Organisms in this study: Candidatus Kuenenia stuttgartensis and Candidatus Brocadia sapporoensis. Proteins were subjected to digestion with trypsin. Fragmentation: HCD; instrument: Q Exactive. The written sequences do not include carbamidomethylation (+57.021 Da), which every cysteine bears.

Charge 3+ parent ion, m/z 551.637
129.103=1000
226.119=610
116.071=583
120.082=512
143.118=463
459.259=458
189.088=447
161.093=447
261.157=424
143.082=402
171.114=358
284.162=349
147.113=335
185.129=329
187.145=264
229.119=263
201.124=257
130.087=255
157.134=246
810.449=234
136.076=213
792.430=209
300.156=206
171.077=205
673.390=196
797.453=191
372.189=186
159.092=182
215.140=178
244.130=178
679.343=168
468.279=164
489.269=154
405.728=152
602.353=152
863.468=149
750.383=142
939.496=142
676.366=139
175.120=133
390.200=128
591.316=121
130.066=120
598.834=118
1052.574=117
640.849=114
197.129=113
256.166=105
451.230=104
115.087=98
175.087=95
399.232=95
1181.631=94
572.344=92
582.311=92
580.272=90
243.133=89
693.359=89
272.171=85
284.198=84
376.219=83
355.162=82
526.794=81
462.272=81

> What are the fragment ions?
m/z 147.113: y1 +K
m/z 261.157: y2 +N
m/z 390.200: y3 +E
m/z 489.269: y4 +V
m/z 602.353: y5 +L
m/z 673.390: y6 +A
m/z 810.449: y7 +H
m/z 405.728: y7 2+
m/z 939.496: y8 +E
m/z 1052.574: y9 +L
m/z 526.794: y9 2+
m/z 1181.631: y10 +E
m/z 591.316: y10 2+
m/z 640.849: y11 2+ +V
m/z 676.366: y12 2+ +A
m/z 189.088: b2 +ST
m/z 129.103: y1-H2O
m/z 130.087: y1-NH3
m/z 244.130: y2-NH3
m/z 372.189: y3-H2O
m/z 582.311: y10-H2O 2+
m/z 171.077: b2-H2O
m/z 284.162: b3-H2O
m/z 161.093: a2
m/z 284.198: int IAV
m/z 300.156: int AVE
m/z 451.230: int LEHA

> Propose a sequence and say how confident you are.
1. STIAVELEHALVENK, 99%

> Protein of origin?
Adenylyl-sulfate kinase (cysC, Q1PYG3, Kuenenia stuttgartiensis), residues 43 to 57.